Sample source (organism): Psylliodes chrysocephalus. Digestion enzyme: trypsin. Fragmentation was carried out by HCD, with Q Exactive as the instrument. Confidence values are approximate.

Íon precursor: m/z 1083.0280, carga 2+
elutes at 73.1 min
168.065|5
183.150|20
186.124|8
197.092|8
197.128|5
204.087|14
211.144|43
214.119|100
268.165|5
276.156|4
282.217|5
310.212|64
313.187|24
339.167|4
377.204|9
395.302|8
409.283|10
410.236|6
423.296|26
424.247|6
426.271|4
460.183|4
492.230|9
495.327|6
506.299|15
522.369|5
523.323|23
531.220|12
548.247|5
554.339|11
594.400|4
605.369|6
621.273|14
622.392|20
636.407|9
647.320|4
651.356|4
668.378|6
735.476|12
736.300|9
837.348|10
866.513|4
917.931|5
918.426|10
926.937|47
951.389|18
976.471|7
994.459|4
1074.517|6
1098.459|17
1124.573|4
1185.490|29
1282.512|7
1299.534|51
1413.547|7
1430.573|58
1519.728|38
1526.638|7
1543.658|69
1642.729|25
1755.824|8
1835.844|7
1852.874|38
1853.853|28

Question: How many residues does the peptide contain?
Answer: It has 19 residues.

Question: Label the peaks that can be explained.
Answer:
  276.156 y2 +EK
  377.204 y3 +T
  492.230 y4 +D
  621.273 y5 +E
  736.300 y6 +D
  837.348 y7 +T
  951.389 y8 +N
  1098.459 y9 +F
  1185.490 y10 +S
  1299.534 y11 +N
  1430.573 y12 +M
  1543.658 y13 +L
  1642.729 y14 +V
  1755.824 y15 +L
  1852.874 y16 +P
  926.937 y16^2
  976.471 y17^2 +V
  214.119 b2 +VN
  313.187 b3 +V
  410.236 b4 +P
  523.323 b5 +L
  622.392 b6 +V
  735.476 b7 +L
  866.513 b8 +M
  1282.512 y11-NH3
  1413.547 y12-NH3
  1526.638 y13-NH3
  1835.844 y16-NH3
  917.931 y16-H2O^2
  918.426 y16-NH3^2
  197.092 b2-NH3
  506.299 b5-NH3
  605.369 b6-NH3
  186.124 a2
  495.327 a5
  594.400 a6
  1074.517 prec-NH3^2
  183.150 internal PL-CO
  197.128 internal VP
  211.144 internal PL
  310.212 internal VPL
  409.283 internal VPLV
  423.296 internal PLVL
  554.339 internal PLVLM
  668.378 internal PLVLMN

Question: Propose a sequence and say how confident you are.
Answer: VNVPLVLMNSFNTDEDTEK
How sure: 99%

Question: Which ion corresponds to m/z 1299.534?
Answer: m/z 1299.534, ion y11, the last 11 residues (NSFNTDEDTEK), charge 1+.